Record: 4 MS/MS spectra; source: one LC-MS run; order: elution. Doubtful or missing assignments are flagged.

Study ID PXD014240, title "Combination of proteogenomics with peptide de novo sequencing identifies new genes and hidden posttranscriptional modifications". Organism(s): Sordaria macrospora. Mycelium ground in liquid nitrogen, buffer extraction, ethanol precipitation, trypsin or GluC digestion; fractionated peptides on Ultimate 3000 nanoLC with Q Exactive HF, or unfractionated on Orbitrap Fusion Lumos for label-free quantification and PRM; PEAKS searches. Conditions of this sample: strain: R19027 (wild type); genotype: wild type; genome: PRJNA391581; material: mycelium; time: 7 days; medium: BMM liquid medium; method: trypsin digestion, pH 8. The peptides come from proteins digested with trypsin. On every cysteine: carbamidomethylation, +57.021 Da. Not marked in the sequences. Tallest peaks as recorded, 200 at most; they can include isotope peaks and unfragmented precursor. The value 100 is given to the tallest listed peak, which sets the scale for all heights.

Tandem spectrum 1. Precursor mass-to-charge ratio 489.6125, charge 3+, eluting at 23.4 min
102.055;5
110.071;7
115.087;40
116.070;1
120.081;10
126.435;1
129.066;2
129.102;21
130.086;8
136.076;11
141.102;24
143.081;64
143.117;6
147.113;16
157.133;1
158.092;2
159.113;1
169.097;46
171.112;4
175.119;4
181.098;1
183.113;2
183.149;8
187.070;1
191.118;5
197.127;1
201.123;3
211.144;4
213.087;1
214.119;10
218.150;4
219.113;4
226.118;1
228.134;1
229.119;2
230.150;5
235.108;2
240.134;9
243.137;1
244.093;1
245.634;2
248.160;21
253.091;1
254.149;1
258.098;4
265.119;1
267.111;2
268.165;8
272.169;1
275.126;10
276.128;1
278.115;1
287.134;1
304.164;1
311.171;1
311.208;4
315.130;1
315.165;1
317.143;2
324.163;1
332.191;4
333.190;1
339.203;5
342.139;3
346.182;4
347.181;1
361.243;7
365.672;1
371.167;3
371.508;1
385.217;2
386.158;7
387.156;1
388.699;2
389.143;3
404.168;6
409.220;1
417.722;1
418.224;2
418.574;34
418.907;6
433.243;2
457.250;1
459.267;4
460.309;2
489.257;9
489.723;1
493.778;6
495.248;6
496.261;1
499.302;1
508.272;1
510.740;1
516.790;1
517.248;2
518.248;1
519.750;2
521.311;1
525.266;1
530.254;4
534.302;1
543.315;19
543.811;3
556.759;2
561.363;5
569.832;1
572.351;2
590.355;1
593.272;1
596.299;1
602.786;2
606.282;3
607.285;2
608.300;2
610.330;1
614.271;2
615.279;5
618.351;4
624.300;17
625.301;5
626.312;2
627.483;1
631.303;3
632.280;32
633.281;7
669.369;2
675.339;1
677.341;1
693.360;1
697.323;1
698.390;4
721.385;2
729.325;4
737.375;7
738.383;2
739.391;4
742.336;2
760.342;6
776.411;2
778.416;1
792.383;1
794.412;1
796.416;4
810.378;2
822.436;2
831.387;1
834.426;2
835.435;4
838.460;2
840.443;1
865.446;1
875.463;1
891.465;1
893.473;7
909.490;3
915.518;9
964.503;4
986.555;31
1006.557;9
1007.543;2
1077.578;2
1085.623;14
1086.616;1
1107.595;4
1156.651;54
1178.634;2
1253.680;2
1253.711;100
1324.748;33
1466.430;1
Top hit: AAAPAVAD(-18.01)KETVLTK
ID confidence: favoured
Not ruled out: AAAPAVADKE(-18.01)TVLTK - outside chance
The peaks do not settle the modification site.
Measured neutral mass: 1465.816 Da
Peak identities (first sequence): y12 1253.71, b2 143.08, y11 1156.65, int(AP) 169.10, a2 115.09, y12+++ 418.57, y13 1324.75, y9 986.56, int(AP-CO) 141.10, y1-H2O 129.10, y2 248.16, y10++ 543.32, y1 147.11, y10 1085.62, b3 214.12, y8 915.52, int(AAP) 240.13, int(PAV) 268.17, y1-NH3 130.09, y3 361.24, int(AV-CO) 143.12, b11-H2O++ 495.25, y9++ 493.78, y12+++ 13C 418.91, y5 561.36, int(APAV) 339.20, y2-H2O 230.15, immonium E 102.06, int(AV) 171.11, y14++ 698.39, y12-H2O++ 618.35, y10++ 13C 543.81, int(TV) 201.12, y4 460.31, int(TV-H2O) 183.11, int(D(-18.01)K) 226.12, b4 311.17, y2-NH3++ 116.07, b7-H2O 534.30, b13++ 610.33, y11-H2O++ 569.83

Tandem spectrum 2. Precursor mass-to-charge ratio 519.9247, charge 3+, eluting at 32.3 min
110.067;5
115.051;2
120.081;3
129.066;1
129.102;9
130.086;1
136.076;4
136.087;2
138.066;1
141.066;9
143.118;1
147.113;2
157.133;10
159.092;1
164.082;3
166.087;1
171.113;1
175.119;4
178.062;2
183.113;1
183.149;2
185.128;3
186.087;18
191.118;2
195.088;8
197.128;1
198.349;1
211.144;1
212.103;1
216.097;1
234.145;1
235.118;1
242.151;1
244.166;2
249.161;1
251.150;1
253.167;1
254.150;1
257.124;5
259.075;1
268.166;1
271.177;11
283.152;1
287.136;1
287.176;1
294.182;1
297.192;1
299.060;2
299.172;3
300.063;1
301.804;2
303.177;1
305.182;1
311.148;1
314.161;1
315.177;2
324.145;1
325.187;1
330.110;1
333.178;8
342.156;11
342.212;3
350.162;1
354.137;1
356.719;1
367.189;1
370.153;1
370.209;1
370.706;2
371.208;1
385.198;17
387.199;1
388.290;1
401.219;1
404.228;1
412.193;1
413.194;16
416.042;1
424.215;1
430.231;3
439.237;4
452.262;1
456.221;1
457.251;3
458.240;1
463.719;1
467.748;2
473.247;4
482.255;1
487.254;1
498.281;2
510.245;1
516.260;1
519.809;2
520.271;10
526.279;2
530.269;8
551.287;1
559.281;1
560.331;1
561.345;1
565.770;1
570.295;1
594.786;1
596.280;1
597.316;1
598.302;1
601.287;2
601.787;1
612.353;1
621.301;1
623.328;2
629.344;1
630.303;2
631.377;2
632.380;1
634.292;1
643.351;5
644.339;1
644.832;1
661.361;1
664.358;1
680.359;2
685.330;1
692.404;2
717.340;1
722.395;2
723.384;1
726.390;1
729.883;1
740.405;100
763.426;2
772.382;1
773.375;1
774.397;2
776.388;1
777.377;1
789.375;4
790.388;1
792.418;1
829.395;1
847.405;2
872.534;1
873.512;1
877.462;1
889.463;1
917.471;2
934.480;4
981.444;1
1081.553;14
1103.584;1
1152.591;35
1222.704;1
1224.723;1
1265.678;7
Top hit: GGAIAFGHP(+15.99)LGCTGAR
ID confidence: outside chance
Not ruled out: nothing close
Measured neutral mass: 1556.752 Da
Peak identities: b3 186.09, a4 271.18, y1 175.12, immonium F 120.08, b4 299.17, a5 342.21, b2 115.05, y8 847.41, y12++ 630.30, y8-H2O 829.40, y3 303.18, y11++ 594.79, b5 370.21, y12-H2O++ 621.30, y4 404.23, y7-NH3 717.34, y8++ 424.22, y4-NH3 387.20

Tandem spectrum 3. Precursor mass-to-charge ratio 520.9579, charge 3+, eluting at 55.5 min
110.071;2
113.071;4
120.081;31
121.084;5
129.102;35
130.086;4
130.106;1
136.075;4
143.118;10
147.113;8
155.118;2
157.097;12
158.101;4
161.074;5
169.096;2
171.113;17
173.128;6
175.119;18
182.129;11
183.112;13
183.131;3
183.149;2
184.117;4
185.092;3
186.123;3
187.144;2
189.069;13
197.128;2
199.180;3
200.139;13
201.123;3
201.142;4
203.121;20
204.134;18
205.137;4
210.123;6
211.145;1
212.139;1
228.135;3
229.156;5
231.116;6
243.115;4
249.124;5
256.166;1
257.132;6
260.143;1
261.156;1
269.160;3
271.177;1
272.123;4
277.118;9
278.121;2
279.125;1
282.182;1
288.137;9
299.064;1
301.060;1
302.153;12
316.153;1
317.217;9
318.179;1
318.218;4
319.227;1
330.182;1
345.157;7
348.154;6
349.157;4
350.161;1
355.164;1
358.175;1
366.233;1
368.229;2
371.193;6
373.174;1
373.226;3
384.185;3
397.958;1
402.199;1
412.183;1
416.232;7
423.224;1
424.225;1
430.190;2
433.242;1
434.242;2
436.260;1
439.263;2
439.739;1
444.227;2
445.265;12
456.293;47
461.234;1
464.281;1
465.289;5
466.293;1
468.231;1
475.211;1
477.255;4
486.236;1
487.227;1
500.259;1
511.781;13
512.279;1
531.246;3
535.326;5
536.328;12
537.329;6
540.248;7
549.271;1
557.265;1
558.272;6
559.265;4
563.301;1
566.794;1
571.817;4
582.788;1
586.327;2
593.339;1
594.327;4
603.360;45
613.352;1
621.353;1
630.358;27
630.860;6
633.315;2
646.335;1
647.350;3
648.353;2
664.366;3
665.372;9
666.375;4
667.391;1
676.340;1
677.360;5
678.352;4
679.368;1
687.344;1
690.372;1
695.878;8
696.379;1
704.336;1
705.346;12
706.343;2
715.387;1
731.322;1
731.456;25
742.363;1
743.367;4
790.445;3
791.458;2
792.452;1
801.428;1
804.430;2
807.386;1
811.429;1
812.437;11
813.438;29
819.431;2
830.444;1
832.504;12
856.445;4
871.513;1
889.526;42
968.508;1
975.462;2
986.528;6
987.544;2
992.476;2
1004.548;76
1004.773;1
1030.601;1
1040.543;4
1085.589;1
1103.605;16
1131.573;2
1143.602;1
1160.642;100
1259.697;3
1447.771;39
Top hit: LGMVGVN(+0.98)GTKFPAIR
ID confidence: secure
Not ruled out: nothing close
PTMs: deamidation on N7 | Mass error: +1.6 ppm | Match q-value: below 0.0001 | Measured neutral mass: 1559.852 Da
Peak identities: y11 1160.64, y9 1004.55, y4 456.29, y5 603.36, y8 889.53, y14 1447.77, int(VG-CO) 129.10, immonium F 120.08, y12++ 630.36, y6 731.46, int(MV-CO) 203.12, y1 175.12, b2 171.11, int(GM) 189.07, b3 302.15, int(VG) 157.10, y8++ 445.27, y7 832.50, a2 143.12, int(GMV) 288.14, y13++ 695.88, int(GMVG) 345.16, int(MV) 231.12, int(VGVN(+0.98)) 371.19, y12++ 13C 630.86, immonium F 13C 121.08, int(GM-CO) 161.07, int(GVN(+0.98)) 272.12, int(VG) 13C 158.10, y11-H2O++ 571.82, int(KFP) 373.23, int(GTKF) 434.24, int(PA) 169.10, y4-NH3 439.26, int(VG-CO) 13C 130.11, y13++ 13C 696.38, y14-H2O++ 715.39, int(N(+0.98)GTK) 402.20, y12-H2O++ 621.35, y8-H2O++ 436.26, y6++ 366.23, int(VGV) 256.17, y8-H2O 871.51, int(VN(+0.98)GT) 373.17, int(PAI) 282.18, y2-NH3 271.18

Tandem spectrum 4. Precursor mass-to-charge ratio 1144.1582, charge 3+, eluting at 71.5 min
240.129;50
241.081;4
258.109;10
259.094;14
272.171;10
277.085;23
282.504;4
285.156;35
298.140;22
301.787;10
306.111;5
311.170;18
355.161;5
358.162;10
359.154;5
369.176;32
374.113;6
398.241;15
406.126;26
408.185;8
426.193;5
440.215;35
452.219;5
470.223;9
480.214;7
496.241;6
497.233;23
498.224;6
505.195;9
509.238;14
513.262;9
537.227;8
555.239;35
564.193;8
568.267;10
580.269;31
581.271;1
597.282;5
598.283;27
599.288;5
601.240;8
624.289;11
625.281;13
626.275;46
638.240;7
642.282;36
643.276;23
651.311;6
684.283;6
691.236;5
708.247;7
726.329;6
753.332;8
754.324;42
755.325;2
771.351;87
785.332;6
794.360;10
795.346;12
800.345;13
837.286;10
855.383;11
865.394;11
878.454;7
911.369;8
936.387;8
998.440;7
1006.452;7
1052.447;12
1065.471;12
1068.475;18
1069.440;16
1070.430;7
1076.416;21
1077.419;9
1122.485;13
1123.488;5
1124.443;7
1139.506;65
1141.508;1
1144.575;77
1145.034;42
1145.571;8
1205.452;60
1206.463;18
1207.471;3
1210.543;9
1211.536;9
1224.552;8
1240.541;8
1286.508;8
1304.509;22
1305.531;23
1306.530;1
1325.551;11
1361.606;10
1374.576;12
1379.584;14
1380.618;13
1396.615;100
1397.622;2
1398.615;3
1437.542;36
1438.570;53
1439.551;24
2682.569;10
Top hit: GLNLDEEPEAAADAPAAAEGTPAAETGDSAM(+15.99)EEVD
ID confidence: probable
Not ruled out: nothing close
PTMs: oxidation on M31 | Mass error: +0.1 ppm | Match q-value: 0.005 | Measured neutral mass: 3429.453 Da
Peak identities: b14 1396.62, b7 771.35, b11 1139.51, b7-NH3 754.32, y14 1437.54, b3 285.16, int(PEAAAD) 555.24, int(PEAA) 369.18, int(M(+15.99)EE) 406.13, int(PAAAEG) 497.23, int(PEA) 298.14, b10 1068.48, int(APAA) 311.17, b4 398.24, b14-NH3 1379.58, b11-NH3 1122.49, b6-NH3 625.28, b13 1325.55, b6-H2O 624.29, b5 513.26, int(M(+15.99)EEV) 505.20, b12 1210.54, int(PAAET) 470.22, b7-H2O 753.33, y5 638.24, b5-NH3 496.24, int(SAM(+15.99)) 306.11, int(AEGT) 359.15, int(ADAP) 355.16, b11-NH3 13C 1123.49, b14 13C2 1398.62, b14 13C 1397.62, b7-NH3 13C 755.33